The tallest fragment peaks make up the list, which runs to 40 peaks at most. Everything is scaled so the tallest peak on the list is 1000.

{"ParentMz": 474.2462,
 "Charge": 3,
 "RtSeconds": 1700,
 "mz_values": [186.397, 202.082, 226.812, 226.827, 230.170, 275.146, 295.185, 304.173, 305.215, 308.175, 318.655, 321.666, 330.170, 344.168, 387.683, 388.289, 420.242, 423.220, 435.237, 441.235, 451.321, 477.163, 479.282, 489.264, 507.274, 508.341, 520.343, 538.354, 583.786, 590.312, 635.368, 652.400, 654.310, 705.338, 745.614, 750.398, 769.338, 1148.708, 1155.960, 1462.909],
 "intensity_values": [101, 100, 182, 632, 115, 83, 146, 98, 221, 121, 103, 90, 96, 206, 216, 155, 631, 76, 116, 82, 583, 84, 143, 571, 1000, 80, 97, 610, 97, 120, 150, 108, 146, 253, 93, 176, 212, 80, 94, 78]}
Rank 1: (tmtpro)-DSM(ox)DNSK(tmtpro)
Confidence: 99%
Mods: a TMTpro tag on the N-terminus, oxidation on M3 and a TMTpro tag on K7
Formula: C45[13C]14H99N11[15N]4O22S
Theoretical neutral mass: 1419.7161 Da
Precursor mass error: +0.5 ppm
Share of listed intensity explained: 61%
Backbone bonds with an ion: 6 of 6
Order taken from the database: none
Fragment matches: 451.321: y1, 538.354: y2, 652.400: y3, 420.242: b1, 507.274: b2, 654.310: b3, 769.338: b4, 520.343: y2-H2O, 635.368: y3-NH3, 750.398: y4-NH3, 489.264: b2-H2O, 590.312: b3-CH4SO, 705.338: b4-CH4SO, 479.282: a2, 202.082: internal-NS, 305.215: whole tag

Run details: The protease used was trypsin. Instrument used: Orbitrap Fusion Lumos.